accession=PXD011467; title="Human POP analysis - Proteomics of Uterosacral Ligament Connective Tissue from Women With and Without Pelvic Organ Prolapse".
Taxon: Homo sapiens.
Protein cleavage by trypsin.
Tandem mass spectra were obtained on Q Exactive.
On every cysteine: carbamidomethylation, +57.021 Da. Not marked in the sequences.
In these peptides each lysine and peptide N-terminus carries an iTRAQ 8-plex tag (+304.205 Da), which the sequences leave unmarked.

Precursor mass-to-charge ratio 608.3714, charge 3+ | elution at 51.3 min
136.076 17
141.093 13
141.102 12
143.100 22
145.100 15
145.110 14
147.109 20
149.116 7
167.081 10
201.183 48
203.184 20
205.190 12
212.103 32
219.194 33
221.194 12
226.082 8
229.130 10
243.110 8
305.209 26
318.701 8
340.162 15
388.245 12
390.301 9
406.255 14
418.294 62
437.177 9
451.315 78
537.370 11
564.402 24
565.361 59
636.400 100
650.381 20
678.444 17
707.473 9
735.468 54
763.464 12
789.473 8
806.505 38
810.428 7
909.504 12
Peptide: LFAVAPNQNLK (high, 99%)
Intensity explained: 60%; Bonds covered: 8 of 10; Neutral mass: 1822.092 Da; Stretches of unproven order: P6-Q8
Peak identities: 451.315 y1; 564.402 y2; 678.444 y3; 418.294 b1; 565.361 b2; 636.400 b3; 735.468 b4; 806.505 b5; 789.473 y4-NH3; 390.301 a1; 537.370 a2; 707.473 a4; 212.103 int(PN); 243.110 int(NQ); 340.162 int(PNQ); 305.209 tag ion